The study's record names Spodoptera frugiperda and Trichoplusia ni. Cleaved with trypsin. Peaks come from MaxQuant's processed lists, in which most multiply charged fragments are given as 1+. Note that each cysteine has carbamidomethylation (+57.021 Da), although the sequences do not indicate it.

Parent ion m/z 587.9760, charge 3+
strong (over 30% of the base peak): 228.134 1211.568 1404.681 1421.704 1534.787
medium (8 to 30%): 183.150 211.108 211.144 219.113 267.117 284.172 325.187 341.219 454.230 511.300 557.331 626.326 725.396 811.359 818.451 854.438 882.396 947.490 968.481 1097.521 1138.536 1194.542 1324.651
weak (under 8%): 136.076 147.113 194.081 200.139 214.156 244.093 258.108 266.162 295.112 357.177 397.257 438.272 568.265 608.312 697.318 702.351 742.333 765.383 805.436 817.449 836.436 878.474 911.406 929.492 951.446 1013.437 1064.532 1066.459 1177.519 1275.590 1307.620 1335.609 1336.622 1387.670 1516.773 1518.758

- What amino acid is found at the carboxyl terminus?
  K (lysine).

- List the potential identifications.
  VQLPINENEVDNIHK
Confidence in the match: high, 99%

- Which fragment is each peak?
  147.113,y1
183.150,int(LP-CO)
200.139,a2
211.108,b2-NH3
211.144,int(LP)
228.134,b2
244.093,int(NE)
266.162,y2-H2O
284.172,y2
325.187,int(PIN)
341.219,b3
357.177,int(INE)
397.257,y3
438.272,b4
454.230,int(PINE)
511.300,y4
608.312,y5-H2O
626.326,y5
697.318,int(PINENE)
702.351,y12-H2O++
725.396,y6
854.438,y7
951.446,y8-NH3
968.481,y8
1097.521,y9
1194.542,y10-NH3
1211.568,y10
1307.620,y11-NH3
1324.651,y11
1404.681,y12-NH3
1421.704,y12
1516.773,y13-H2O
1534.787,y13

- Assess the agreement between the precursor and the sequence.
  The calculated m/z is 587.9758, so the error is +0.3 ppm.

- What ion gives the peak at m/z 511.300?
  mz=511.300; ion=y4; description=the last 4 residues (NIHK), charge 1+

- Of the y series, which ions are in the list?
  y1, y2, y3, y4, y5, y6, y7, y8, y9, y10, y11, y12 and y13.